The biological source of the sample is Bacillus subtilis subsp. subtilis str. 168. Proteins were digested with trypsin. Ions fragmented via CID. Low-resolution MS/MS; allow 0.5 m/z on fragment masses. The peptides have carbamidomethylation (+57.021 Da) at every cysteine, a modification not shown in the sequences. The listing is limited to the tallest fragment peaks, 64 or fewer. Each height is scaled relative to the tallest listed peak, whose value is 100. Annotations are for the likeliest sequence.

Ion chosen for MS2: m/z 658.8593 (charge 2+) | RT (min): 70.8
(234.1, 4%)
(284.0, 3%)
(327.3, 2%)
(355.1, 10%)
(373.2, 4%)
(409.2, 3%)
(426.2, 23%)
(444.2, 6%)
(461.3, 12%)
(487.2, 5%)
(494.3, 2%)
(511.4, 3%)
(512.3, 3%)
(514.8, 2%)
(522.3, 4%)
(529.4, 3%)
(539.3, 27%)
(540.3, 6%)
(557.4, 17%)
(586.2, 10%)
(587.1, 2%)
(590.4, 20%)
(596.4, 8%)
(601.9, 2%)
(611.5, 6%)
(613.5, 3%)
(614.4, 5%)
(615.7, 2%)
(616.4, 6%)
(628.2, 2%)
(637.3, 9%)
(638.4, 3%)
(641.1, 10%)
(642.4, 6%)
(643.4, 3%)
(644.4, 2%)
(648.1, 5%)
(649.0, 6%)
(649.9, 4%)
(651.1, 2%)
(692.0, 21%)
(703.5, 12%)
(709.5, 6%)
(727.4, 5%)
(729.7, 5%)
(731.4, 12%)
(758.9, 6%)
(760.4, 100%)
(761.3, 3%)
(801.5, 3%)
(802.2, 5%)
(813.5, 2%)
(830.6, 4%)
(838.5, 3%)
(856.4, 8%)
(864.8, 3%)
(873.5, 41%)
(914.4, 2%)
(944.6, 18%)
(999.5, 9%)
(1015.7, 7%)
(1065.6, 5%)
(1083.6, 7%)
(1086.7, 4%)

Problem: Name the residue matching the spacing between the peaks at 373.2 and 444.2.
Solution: A residue mass of 71.0, that of alanine (A), matches the observed gap of 71.0.

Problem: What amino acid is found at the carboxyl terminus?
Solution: It is lysine (K).

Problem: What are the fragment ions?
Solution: 234.1 y2 +SK | 461.3 y4 +NI | 590.4 y5 +E | 703.5 y6 +I | 760.4 y7 +G | 873.5 y8 +L | 944.6 y9 +A | 1015.7 y10 +A | 1086.7 y11 +A | 373.2 b4 | 444.2 b5 +A | 557.4 b6 +L | 614.4 b7 +G | 727.4 b8 +I | 856.4 b9 +E | 1083.6 b11 +NI | 355.1 b4-18 | 426.2 b5-18 | 539.3 b6-18 | 596.4 b7-18 | 709.5 b8-18 | 838.5 b9-18 | 1065.6 b11-18 | 529.4 a6 | 540.3 b6-18+i | 761.3 y7+i

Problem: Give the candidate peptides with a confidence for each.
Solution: ETAAALGIENISK [0.99]

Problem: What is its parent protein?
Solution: Asparagine synthetase [glutamine-hydrolyzing] 1 (asnB, P54420), residues 303 to 315.

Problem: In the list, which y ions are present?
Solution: y2, y4, y5, y6, y7, y8, y9, y10 and y11.